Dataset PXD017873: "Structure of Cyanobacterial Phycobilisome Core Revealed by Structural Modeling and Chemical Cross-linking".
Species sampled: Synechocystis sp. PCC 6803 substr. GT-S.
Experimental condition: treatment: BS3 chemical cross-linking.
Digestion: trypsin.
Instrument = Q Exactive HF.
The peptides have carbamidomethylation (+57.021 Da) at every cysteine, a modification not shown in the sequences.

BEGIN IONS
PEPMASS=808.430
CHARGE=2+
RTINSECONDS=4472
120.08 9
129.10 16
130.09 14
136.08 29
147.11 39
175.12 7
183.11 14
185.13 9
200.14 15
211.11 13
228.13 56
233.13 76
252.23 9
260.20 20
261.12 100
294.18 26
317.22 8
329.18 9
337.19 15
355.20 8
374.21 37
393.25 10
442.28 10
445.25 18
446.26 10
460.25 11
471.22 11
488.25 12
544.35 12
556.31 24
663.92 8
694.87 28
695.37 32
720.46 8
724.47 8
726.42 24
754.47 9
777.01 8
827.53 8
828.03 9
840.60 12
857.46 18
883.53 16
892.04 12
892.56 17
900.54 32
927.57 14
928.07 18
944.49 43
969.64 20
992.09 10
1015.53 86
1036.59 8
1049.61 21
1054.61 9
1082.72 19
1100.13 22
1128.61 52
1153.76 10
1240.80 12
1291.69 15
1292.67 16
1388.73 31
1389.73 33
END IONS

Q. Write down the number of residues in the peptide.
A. The peptide has 14 residues.

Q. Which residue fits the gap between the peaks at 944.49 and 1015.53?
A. Measured gap 71.04 versus residue mass 71.04: a match to alanine (A).

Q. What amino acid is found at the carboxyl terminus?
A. Lysine (K)

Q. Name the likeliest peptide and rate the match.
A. LNPYIASMGIYVFK (high)

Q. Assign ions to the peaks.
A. internal PY = 261.12 | y9 = 1015.53 | internal PY-CO = 233.13 | b2 = 228.13 | y10 = 1128.61 | y8 = 944.49 | y1 = 147.11 | internal PYI = 374.21 | y12 iso1 = 1389.73 | y12++ iso1 = 695.37 | y12 = 1388.73 | imm. Y = 136.08 | y12++ = 694.87 | y2 = 294.18 | y6 = 726.42 | y4 = 556.31 | y7 = 857.46 | internal PYIA = 445.25 | y1-H2O = 129.10 | y11 = 1291.69 | a2 = 200.14 | y1-NH3 = 130.09 | b2-NH3 = 211.11 | b4 = 488.25 | b4-NH3 = 471.22 | a4 = 460.25 | y3 = 393.25 | internal IA = 185.13 | imm. F = 120.08

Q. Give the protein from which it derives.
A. Glucose-1-phosphate adenylyltransferase (glgC, P52415), residues 213 to 226.

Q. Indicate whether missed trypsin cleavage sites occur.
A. No, none.

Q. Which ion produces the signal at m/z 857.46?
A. The ion y7 gives the peak at m/z 857.46; it corresponds to the last 7 residues (MGIYVFK), charge 1+.